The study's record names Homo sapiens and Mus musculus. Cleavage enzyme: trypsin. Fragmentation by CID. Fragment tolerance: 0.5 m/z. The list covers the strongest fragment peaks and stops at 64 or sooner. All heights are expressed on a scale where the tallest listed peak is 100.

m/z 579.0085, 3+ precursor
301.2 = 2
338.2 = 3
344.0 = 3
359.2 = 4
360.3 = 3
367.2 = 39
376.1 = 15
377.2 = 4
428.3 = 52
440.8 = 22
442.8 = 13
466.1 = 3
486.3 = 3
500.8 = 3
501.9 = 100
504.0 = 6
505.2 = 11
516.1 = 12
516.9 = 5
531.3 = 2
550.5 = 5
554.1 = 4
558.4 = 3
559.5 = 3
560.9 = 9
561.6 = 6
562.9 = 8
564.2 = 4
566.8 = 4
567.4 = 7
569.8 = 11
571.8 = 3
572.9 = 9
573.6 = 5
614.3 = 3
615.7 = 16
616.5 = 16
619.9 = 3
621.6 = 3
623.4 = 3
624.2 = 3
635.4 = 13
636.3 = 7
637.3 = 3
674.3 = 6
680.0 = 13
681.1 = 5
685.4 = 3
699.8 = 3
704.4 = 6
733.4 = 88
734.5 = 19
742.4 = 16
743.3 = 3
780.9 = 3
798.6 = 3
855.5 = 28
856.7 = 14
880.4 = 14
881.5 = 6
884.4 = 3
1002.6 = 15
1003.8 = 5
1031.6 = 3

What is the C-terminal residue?
Arginine (R).

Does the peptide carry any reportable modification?
Yes, it bears a TMT 6/10/11-plex tag on the N-terminus.

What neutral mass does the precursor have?
1734.004 Da. Working: subtract the proton mass 1.00728 from the m/z, then multiply by 3.

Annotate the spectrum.
338.2 -> y2+, 733.4 -> y6+, 367.2 -> y6++, 880.4 -> y7+, 440.8 -> y7++, 685.4 -> b5+, 742.4 -> b6+, 855.5 -> b7+, 428.3 -> b7++, 1002.6 -> b8+, 501.9 -> b8++, 635.4 -> b11++, 780.9 -> b13++, 569.8 -> b10-H2O++, 734.5 -> y6+ isotope, 743.3 -> b6+ isotope, 881.5 -> y7+ isotope, 1003.8 -> b8+ isotope

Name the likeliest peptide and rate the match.
[TMT6plex]-SVVIGGLFPGIQYR
Confidence: 99%
Could also be: n/a

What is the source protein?
Roundabout homolog 2 (Robo2, Q7TPD3, Mus musculus), residues 802 to 815.

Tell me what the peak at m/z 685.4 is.
m/z 685.4 is due to b5+, that is, the first 5 residues (SVVIG), charge 1+.

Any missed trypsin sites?
Zero.

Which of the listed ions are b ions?
b5, b6, b7, b8, b11 and b13.